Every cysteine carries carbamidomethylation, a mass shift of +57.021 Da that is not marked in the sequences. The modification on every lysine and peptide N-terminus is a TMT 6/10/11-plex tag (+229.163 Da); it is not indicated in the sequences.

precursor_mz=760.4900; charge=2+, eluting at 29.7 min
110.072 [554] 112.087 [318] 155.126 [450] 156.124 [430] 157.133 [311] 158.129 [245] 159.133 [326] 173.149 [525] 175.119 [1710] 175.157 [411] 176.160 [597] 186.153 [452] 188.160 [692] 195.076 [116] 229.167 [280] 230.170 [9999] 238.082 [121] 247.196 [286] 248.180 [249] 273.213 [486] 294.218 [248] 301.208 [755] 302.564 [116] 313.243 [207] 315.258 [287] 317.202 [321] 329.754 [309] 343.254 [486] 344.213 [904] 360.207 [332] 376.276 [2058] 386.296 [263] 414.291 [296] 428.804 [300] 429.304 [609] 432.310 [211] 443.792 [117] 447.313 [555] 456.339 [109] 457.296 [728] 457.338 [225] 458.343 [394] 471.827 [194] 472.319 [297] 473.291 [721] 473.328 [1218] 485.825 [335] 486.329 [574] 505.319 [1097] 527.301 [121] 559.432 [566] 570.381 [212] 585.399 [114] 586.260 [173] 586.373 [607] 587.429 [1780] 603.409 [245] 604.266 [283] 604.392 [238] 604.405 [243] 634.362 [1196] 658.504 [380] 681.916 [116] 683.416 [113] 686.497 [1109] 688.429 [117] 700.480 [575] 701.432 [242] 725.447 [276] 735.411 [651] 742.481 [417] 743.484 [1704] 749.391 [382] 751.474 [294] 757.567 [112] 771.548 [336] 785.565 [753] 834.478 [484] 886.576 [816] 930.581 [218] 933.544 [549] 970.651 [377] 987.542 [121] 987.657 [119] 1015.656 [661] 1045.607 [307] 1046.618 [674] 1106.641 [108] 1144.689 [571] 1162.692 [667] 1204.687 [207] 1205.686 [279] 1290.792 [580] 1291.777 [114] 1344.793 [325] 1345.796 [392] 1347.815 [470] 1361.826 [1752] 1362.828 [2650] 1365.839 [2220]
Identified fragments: 376.276 is y1 +K, 505.319 is y2 +E, 634.362 is y3 +E, 735.411 is y4 +T, 834.478 is y5 +V, 933.544 is y6 +V, 587.429 is b1 +K, 686.497 is b2 +V, 785.565 is b3 +V, 1015.656 is b5 +TE, 1144.689 is b6 +E, 559.432 is a1, 658.504 is a2, 757.567 is a3, 987.657 is a5, 230.170 is whole tag
Candidates:
#1 KVVTEEK	99%
Mods: only the fixed ones
Molecular formula: C60[13C]12H125N12[15N]3O19
Explained intensity: 36%
Bond coverage: 6 of 6
From protein: Titin (Ttn, A2ASS6)
Position in protein: 10265-10271
Organism: Mus musculus

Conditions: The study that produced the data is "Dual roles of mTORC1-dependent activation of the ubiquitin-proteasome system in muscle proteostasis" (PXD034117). Source species: Mus musculus. Experimental condition: material: skeletal muscle. Enzyme used for proteolysis: trypsin. The instrument used was Q Exactive HF.